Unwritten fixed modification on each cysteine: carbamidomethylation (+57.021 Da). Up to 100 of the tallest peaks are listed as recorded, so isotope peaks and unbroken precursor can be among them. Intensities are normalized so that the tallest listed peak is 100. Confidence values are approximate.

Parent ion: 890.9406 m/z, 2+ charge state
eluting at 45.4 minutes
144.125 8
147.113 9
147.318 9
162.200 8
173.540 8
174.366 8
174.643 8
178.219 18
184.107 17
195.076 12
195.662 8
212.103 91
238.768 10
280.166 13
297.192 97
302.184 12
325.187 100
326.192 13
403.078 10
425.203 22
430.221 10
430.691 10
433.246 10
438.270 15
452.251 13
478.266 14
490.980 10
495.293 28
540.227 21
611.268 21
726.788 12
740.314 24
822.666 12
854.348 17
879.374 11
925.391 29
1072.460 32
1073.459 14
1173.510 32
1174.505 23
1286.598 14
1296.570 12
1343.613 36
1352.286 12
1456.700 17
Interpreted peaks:
y1 +K 147.113
y3 +YD 425.203
y4 +D 540.227
y5 +A 611.268
y6 +E 740.314
y7 +N 854.348
y8 +A 925.391
y9 +F 1072.460
y10 +T 1173.510
y11 +L 1286.598
y12 +G 1343.613
y13 +L 1456.700
b2 +(+26.02)-QG 212.103
b3 +L 325.187
b4 +L 438.270
b5 +G 495.293
b2-17 195.076
b5-17 478.266
a2 184.107
a3 297.192
int(LTFA) 433.246
b3 13C 326.192
y9 13C 1073.459
y10 13C 1174.505
Matches:
#1 (+26.02)-QGLLGLTFANEADYDK (90%)
Modifications: an acetaldehyde adduct on the N-terminus
Calculated mass: 1779.8679 Da
Precursor mass error: -0.7 ppm
Bond coverage: 13 of 15
Protein's organism: Flavobacterium johnsoniae
Precursor neutral mass: 1779.867 Da

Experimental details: The sample originates from Flavobacterium johnsoniae UW101. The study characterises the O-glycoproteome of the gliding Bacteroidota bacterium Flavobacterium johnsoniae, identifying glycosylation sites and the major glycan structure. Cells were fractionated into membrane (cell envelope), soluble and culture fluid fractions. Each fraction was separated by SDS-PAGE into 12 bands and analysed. The sample: strain: UW101; extract: SDS-PAGE gel bands, trypsin digest. Cleaved with trypsin. The peptides were measured on Orbitrap Fusion Lumos.